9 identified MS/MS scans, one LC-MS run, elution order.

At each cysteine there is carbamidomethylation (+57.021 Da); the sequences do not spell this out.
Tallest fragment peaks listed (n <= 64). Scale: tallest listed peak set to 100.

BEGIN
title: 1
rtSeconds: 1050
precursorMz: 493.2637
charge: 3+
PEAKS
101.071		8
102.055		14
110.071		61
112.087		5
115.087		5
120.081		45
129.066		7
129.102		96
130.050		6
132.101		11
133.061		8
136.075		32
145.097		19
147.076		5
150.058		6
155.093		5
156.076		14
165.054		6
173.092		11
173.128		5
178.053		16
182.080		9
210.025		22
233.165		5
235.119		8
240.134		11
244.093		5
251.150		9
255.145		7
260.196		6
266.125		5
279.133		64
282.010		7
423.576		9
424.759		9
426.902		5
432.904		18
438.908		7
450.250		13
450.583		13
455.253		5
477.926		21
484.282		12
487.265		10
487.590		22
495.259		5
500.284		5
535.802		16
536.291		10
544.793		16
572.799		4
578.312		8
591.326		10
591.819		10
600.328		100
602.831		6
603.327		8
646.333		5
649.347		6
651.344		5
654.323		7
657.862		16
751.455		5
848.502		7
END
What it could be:
* EARTIERNTKPY: 90%
PTMs: none; Calculated monoisotopic mass: 1476.7685 Da; Precursor error: +0.5 ppm; Matched intensity: 35%; Protein: Glycogen debranching enzyme (AGL, P35573)
Marked peaks: a1 102.06, imm. R-NH3 112.09, imm. Y 136.08, a2 173.09, y1 182.08, y2 279.13, y11^3 450.25, y11^3+i 450.58, parent-H2O^3 487.27, parent-NH3^3 487.59, int(RTIE) 500.28, b9^2 536.29, b10-H2O^2 591.33, b10-NH3^2 591.82, b10^2 600.33

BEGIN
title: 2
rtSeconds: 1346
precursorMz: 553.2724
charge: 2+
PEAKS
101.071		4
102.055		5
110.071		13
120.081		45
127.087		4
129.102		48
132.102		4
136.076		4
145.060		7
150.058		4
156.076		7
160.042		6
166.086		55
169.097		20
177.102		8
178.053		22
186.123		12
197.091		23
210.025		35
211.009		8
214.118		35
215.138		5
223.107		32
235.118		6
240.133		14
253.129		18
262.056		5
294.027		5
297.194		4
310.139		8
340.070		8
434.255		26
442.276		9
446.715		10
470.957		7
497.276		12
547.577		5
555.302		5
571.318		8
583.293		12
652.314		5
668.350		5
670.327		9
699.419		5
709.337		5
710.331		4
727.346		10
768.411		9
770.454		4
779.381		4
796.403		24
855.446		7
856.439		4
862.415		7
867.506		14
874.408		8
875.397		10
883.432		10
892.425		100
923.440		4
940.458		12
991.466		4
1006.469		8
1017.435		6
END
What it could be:
* VNPRNSQSGF: 99%
PTMs: none; Calculated monoisotopic mass: 1104.5312 Da; Precursor error: -0.9 ppm; Matched intensity: 53%; Protein: 85/88 kDa calcium-independent phospholipase A2 (PLA2G6, O60733)
Marked peaks: imm. Q 101.07, imm. F 120.08, int(SG) 145.06, y1 166.09, a2 186.12, b2-NH3 197.09, b2 214.12, y2 223.11, y3 310.14, y8^2 446.72, int(PRNSQ) 583.29, b6 668.35, int(PRNSQS) 670.33, a7 768.41, b7-NH3 779.38, b7 796.40, a8 855.45, y8-H2O 874.41, y8-NH3 875.40, b8 883.43, y8 892.43, b9 940.46, y9 1006.47

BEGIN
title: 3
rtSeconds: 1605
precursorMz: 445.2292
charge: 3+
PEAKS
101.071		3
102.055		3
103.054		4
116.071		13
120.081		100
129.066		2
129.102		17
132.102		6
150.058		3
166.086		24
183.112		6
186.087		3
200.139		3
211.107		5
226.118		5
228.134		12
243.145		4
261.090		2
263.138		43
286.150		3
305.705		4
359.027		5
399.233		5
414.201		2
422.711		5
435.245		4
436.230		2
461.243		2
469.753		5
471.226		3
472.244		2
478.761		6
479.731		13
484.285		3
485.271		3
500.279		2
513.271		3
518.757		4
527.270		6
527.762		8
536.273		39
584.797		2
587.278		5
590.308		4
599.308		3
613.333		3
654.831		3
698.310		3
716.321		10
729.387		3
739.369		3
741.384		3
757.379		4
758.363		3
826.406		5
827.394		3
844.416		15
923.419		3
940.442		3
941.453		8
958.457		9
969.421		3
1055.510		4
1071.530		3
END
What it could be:
* INKEKAGQSDPF: 99%
PTMs: none; Calculated monoisotopic mass: 1332.6674 Da; Precursor error: -1.2 ppm; Matched intensity: 56%; Protein: NAD-dependent protein deacetylase sirtuin-2 (SIRT2, Q8IXJ6)
Marked peaks: imm. Q 101.07, imm. E 102.06, imm. F 120.08, int(AG) 129.07, y1 166.09, int(GQ) 186.09, a2 200.14, b2-NH3 211.11, b2 228.13, int(NK) 243.15, y2 263.14, b8^2 435.25, b9-H2O^2 469.75, b9^2 478.76, b4 485.27, int(NKEK) 500.28, b10-H2O^2 527.27, b10-NH3^2 527.76, b10^2 536.27, b11^2 584.80

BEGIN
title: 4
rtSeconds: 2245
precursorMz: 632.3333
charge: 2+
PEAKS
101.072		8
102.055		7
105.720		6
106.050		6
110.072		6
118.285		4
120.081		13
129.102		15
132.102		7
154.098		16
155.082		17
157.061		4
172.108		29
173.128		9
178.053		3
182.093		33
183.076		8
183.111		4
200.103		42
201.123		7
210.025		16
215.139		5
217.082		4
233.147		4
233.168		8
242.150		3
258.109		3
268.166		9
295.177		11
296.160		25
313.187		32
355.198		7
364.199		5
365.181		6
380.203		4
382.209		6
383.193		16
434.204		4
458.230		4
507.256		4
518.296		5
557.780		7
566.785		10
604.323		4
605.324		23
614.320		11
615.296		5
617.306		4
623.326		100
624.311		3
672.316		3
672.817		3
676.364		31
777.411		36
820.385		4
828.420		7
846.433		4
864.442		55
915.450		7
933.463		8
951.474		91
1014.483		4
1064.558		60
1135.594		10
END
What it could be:
* QALSSTASRETL: 99%
PTMs: none; Calculated monoisotopic mass: 1262.6466 Da; Precursor error: +4.3 ppm; Matched intensity: 77%; Protein: Carnosine synthase 1 (CARNS1, A5YM72)
Marked peaks: a1 101.07, imm. E 102.06, y1 132.10, a2 172.11, int(LS-CO) 173.13, b2-H2O 182.09, b2-NH3 183.08, int(LS-H2O) 183.11, b2 200.10, int(LS) 201.12, y2-H2O 215.14, y2 233.15, b3-H2O 295.18, b3-NH3 296.16, b3 313.19, y7-H2O^2 380.20, b4-H2O 382.21, b4-NH3 383.19, b10-H2O^2 507.26, y4 518.30, b11-H2O^2 557.78, b11^2 566.79, y5 605.32, parent-H2O^2 623.33, y6 676.36, y7 777.41, y8-H2O 846.43, y8 864.44, y9-H2O 933.46, y9 951.47, b10-NH3 1014.48, y10 1064.56, y11 1135.59

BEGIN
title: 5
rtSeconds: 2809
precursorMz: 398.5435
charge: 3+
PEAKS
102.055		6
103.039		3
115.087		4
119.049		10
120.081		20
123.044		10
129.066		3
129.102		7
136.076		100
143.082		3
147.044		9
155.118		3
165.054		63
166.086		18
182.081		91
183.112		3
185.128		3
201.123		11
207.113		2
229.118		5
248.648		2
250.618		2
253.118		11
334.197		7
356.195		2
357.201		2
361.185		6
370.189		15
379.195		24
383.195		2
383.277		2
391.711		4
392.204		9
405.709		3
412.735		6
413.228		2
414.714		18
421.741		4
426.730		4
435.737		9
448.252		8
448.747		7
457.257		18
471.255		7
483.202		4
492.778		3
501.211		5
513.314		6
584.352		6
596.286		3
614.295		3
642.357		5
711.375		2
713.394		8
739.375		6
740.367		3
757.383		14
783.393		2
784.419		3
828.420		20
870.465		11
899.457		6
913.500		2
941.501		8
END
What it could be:
* KRLDEDLAAY: 99%
PTMs: none; Calculated monoisotopic mass: 1192.6088 Da; Precursor error: -0.1 ppm; Matched intensity: 52%; Protein: 2',3'-cyclic-nucleotide 3'-phosphodiesterase (CNP, P09543)
Marked peaks: imm. E 102.06, int(AA-CO) 115.09, imm. Y 136.08, int(AA) 143.08, y1 182.08, int(LA) 185.13, int(LD-CO) 201.12, int(LD) 229.12, b4-NH3^2 248.65, y2 253.12, b6-H2O^2 370.19, b6^2 379.20, b7-H2O^2 426.73, b7^2 435.74, b8^2 471.26, b4 513.31, b5 642.36, b6-H2O 739.38, b6 757.38, b7 870.47, b8 941.50

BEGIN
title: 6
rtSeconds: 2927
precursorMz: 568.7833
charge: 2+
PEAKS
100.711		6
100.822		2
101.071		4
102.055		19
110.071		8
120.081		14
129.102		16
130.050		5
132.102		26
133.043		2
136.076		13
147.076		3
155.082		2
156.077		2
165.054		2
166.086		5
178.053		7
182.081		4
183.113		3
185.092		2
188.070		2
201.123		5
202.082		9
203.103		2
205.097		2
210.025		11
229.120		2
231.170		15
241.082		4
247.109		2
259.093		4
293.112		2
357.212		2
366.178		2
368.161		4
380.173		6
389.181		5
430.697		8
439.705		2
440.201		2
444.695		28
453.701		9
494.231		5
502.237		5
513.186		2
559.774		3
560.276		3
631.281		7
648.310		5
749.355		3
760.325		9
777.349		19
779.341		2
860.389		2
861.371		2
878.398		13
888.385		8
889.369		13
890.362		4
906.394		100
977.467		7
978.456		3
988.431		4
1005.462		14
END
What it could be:
* QARYEEEVL: 99%
PTMs: none; Calculated monoisotopic mass: 1135.5510 Da; Precursor error: +1.0 ppm; Matched intensity: 71%; Protein: Neurofilament light polypeptide (NEFL, P07196)
Marked peaks: a1 101.07, imm. E 102.06, y1 132.10, imm. Y 136.08, int(EV-CO) 201.12, int(EV) 229.12, y2 231.17, int(EE-H2O) 241.08, int(EE) 259.09, int(YE) 293.11, b6-H2O^2 380.17, b6^2 389.18, b7-H2O^2 444.70, b7^2 453.70, b8-H2O^2 494.23, b4-NH3 502.24, parent-H2O^2 559.77, parent-H2O^2+i 560.28, b5-NH3 631.28, b5 648.31, a6 749.36, b6-NH3 760.33, b6 777.35, a7 878.40, b7-H2O 888.39, b7-NH3 889.37, b7 906.39, a8 977.47, b8-NH3 988.43, b8 1005.46

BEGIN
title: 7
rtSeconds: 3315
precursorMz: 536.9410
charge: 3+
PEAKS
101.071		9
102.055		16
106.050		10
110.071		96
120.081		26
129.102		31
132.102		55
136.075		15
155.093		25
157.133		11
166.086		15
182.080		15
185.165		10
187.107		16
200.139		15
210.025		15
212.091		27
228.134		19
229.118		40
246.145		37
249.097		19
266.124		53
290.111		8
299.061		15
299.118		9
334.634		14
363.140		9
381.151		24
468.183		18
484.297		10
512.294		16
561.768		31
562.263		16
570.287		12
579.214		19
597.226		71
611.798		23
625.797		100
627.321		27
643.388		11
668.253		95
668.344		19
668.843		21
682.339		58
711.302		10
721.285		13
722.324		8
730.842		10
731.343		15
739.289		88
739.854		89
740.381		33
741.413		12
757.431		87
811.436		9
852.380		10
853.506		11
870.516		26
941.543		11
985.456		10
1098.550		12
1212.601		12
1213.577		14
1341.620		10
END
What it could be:
* HQDSEAAINRQINL: 99%
PTMs: none; Calculated monoisotopic mass: 1607.8016 Da; Precursor error: -0.3 ppm; Matched intensity: 53%; Protein: Ferritin heavy chain (FTH1, P02794)
Marked peaks: imm. Q 101.07, imm. E 102.06, imm. H 110.07, y1 132.10, y2-H2O 228.13, y2-NH3 229.12, y2 246.15, b2-NH3 249.10, b2 266.12, b5-H2O^2 290.11, b5^2 299.12, b6^2 334.63, b3-H2O 363.14, b3 381.15, b4 468.18, int(INRQ) 512.29, b10^2 561.77, b5-H2O 579.21, b5 597.23, b11^2 625.80, y5 643.39, b12^2 682.34, b7-H2O 721.29, b13-NH3^2 730.84, b13-NH3^2+i 731.34, y6 757.43, b8 852.38, y7 870.52, y8 941.54

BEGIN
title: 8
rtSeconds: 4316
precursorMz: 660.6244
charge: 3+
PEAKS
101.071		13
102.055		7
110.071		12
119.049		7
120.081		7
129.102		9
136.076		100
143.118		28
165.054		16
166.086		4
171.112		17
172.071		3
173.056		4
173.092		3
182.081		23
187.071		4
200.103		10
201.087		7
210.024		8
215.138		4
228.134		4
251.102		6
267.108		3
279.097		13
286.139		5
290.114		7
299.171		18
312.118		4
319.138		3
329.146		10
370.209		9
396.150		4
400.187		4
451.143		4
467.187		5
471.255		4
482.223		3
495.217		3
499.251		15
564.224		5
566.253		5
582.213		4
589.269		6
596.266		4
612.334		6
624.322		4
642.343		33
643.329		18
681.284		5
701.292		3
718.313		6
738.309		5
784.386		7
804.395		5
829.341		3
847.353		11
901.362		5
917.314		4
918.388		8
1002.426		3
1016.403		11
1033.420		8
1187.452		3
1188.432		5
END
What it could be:
* AVQAELGDYDAEEHVGNY: 99%
PTMs: none; Calculated monoisotopic mass: 1978.8545 Da; Precursor error: -1.6 ppm; Matched intensity: 69%; Protein: Band 4.1-like protein 1 (EPB41L1, Q9H4G0)
Marked peaks: imm. Q 101.07, imm. E 102.06, imm. H 110.07, imm. Y 136.08, a2 143.12, b2 171.11, int(GN) 172.07, int(GD) 173.06, int(AE-CO) 173.09, y1 182.08, int(DA) 187.07, int(QA) 200.10, int(AE) 201.09, int(VQ) 228.13, int(EH) 267.11, y2-NH3 279.10, int(LGD) 286.14, b3 299.17, int(QAE) 329.15, b4 370.21, int(EEH) 396.15, int(GDYD) 451.14, int(AEEH) 467.19, a5 471.26, b5-NH3 482.22, int(EEHV) 495.22, b5 499.25, y5 589.27, b6 612.33, y6-NH3 701.29, y6 718.31, b8 784.39, y7-H2O 829.34, y7 847.35, y8-NH3 901.36, y8 918.39, y9-NH3 1016.40, y9 1033.42

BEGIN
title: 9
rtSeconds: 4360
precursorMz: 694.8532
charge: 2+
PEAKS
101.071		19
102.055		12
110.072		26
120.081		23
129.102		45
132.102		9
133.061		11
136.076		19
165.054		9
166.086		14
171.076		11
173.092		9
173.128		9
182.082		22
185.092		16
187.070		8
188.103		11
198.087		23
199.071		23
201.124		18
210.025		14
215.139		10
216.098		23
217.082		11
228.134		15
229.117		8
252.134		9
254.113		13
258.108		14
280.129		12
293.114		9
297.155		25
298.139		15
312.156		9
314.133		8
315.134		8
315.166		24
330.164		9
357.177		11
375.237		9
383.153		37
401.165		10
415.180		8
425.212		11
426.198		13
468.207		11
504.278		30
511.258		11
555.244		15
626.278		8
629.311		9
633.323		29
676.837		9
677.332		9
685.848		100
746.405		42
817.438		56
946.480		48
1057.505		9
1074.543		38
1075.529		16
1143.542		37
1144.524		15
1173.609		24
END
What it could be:
* QSVQEALEERSL: 99%
PTMs: none; Calculated monoisotopic mass: 1387.6943 Da; Precursor error: -1.8 ppm; Matched intensity: 58%; Protein: Mitogen-activated protein kinase kinase kinase kinase 2 (MAP4K2, Q12851)
Marked peaks: a1 101.07, imm. E 102.06, y1 132.10, a2 188.10, b2-H2O 198.09, b2-NH3 199.07, y2-H2O 201.12, b2 216.10, int(VQ) 228.13, int(QE) 258.11, b3-H2O 297.16, b3-NH3 298.14, b3 315.17, int(VQE) 357.18, y3 375.24, b4-H2O 425.21, b4-NH3 426.20, y4 504.28, b5-NH3 555.24, b6-NH3 626.28, b11^2 629.31, y5 633.32, parent-H2O^2 685.85, y6 746.41, y7 817.44, y8 946.48, y9-NH3 1057.51, y9 1074.54, y10 1173.61

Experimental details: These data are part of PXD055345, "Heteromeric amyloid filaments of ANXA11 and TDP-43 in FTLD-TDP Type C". The origin of the sample is Homo sapiens. Conditions of this sample: material: prefrontal cortex, sarkosyl-insoluble filament extract; clinical group: FTLD-TDP type C; extract: sarkosyl-insoluble, chymotrypsin digest; fraction: 1. Proteolysis: chymotrypsin. Fragmentation was carried out by HCD, with Q Exactive Plus as the instrument.